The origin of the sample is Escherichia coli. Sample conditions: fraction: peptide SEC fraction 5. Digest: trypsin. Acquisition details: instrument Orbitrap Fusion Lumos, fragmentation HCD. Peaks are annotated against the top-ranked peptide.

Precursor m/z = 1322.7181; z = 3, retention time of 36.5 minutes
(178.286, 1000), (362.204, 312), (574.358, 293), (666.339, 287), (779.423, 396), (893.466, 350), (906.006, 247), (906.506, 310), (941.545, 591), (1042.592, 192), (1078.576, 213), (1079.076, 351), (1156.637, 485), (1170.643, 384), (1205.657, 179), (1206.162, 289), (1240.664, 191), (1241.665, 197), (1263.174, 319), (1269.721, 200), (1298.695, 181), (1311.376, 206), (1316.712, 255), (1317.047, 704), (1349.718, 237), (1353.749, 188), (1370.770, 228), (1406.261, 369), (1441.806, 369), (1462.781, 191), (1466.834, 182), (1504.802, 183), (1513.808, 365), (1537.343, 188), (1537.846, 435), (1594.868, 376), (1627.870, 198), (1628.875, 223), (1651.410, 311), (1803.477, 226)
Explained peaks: y4 362.204, y6 574.358, y10 941.545, y11 1042.592, y12 1156.637, y13 1269.721, y14 1370.770, y15 1441.806, y17 1627.870, y22^2+ 1078.576, y30^2+ 1537.343, b5 666.339, b6 779.423, b7 893.466, b10 1240.664, b11 1353.749, b12 1466.834, b15^2+ 906.006, b21^2+ 1205.657, b22^2+ 1263.174, b23^2+ 1298.695, b26^2+ 1462.781, y25-18^2+ 1241.665, b27-17^2+ 1504.802, prec-18^3+ 1316.712, prec-17^3+ 1317.047, b15^2+ iso1 906.506, y22^2+ iso1 1079.076, b21^2+ iso1 1206.162, y30^2+ iso1 1537.846, y17 iso1 1628.875
Peptide: WQTHLINPHIILSKEPQGFVADATINTPNGVLVASGK - fairly confident
Modified residues: none
Elemental formula: C180H285N49O52
Precursor mass error: +4.1 ppm
Share of listed intensity explained: 72%
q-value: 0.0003
Neutral mass: 3965.132 Da
Order taken from the database: W1-L5, P8-I10, S13-E15, P16-V20, P28-V31, L32-V33, A34-K37